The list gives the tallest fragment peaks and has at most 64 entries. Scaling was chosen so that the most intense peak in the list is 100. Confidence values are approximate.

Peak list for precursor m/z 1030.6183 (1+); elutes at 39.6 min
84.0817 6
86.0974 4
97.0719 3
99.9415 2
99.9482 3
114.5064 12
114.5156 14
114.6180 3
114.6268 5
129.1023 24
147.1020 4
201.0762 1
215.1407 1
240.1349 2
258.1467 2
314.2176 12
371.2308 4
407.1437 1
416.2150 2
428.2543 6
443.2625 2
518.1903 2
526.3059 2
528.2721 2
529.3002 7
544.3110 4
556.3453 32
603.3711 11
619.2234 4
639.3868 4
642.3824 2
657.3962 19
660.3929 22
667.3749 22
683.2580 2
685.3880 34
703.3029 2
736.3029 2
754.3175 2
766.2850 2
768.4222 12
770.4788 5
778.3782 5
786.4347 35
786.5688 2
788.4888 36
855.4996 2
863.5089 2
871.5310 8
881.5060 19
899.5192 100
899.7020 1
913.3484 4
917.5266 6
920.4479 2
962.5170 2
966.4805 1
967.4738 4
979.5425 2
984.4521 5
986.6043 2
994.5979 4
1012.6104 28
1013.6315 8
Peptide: LEKGKETLL
Confidence: firm
Alternative assignments: none
Share of listed intensity explained: 73%
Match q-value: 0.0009
Protein match: HLA class I histocompatibility antigen, alpha chain E (HLA-E, P13747)
Organism: Homo sapiens
Stretches of unproven order: none
Peak assignments:
603.3711 → y5
660.3929 → y6
788.4888 → y7
917.5266 → y8
371.2308 → b3
428.2543 → b4
556.3453 → b5
685.3880 → b6
786.4347 → b7
899.5192 → b8
642.3824 → y6-H2O
770.4788 → y7-H2O
667.3749 → b6-H2O
768.4222 → b7-H2O
881.5060 → b8-H2O
215.1407 → a2
657.3962 → a6
1012.6104 → p-H2O
240.1349 → int(EK-H2O)
258.1467 → int(EK)
314.2176 → int(KGK)
416.2150 → int(GKET)
443.2625 → int(EKGK)
84.0817 → imm. K-NH3
86.0974 → imm. L/I

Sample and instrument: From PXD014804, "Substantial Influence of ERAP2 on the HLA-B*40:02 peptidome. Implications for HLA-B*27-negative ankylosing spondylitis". Material from Homo sapiens was analysed. The peptides under study were measured in the absence of a protease digestion step. Which instrument and fragmentation? Q Exactive and HCD.